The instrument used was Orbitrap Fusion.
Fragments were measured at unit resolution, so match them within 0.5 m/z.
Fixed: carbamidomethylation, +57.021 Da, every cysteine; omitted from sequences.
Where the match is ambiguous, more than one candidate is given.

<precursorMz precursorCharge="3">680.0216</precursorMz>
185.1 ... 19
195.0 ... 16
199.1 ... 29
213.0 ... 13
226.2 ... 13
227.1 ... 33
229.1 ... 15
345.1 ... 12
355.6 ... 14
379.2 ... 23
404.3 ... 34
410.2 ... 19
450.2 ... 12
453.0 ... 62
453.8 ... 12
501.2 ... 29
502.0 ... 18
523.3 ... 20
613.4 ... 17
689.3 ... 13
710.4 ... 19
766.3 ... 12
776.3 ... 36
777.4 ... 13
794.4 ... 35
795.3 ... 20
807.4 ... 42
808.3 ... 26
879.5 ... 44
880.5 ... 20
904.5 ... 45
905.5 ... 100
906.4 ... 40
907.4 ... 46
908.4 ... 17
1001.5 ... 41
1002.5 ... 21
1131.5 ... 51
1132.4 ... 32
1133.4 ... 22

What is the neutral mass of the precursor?
2037.043 Da. Working: subtract the proton mass 1.00728 from the m/z, then multiply by 3.

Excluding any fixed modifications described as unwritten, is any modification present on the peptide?
Yes. Modification entry: a heavy SILAC label on R1 and a heavy SILAC label on R18.

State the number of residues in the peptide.
Number of residues: 18.

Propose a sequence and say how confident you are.
R[+10.0083]QDLPSSLPEPETQAPPR[+10.0083] (0.99)

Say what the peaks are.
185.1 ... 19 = y_1
195.0 ... 16 = unassigned
199.1 ... 29 = unassigned
213.0 ... 13 = unassigned
226.2 ... 13 = unassigned
227.1 ... 33 = unassigned
229.1 ... 15 = unassigned
345.1 ... 12 = unassigned
355.6 ... 14 = unassigned
379.2 ... 23 = y_3
404.3 ... 34 = unassigned
410.2 ... 19 = b_3
450.2 ... 12 = y_4
453.0 ... 62 = unassigned
453.8 ... 12 = unassigned
501.2 ... 29 = unassigned
502.0 ... 18 = unassigned
523.3 ... 20 = b_4
613.4 ... 17 = unassigned
689.3 ... 13 = b_6-H2O
710.4 ... 19 = unassigned
766.3 ... 12 = a_7
776.3 ... 36 = b_7-H2O
777.4 ... 13 = b_7-H2O iso1
794.4 ... 35 = b_7
795.3 ... 20 = b_7 iso1
807.4 ... 42 = unassigned
808.3 ... 26 = y_7
879.5 ... 44 = unassigned
880.5 ... 20 = unassigned
904.5 ... 45 = unassigned
905.5 ... 100 = y_8
906.4 ... 40 = y_8 iso1
907.4 ... 46 = b_8
908.4 ... 17 = b_8 iso1
1001.5 ... 41 = unassigned
1002.5 ... 21 = unassigned
1131.5 ... 51 = y_10
1132.4 ... 32 = y_10 iso1
1133.4 ... 22 = unassigned

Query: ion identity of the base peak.
The peak at m/z 905.5 is y_8: the last 8 residues (PETQAPPR), charge 1+.

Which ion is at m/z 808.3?
m/z 808.3 is identified as y_7, representing the last 7 residues (ETQAPPR), charge 1+.

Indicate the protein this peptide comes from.
Protein phosphatase 1F (PPM1F, P49593), residues 436 to 453.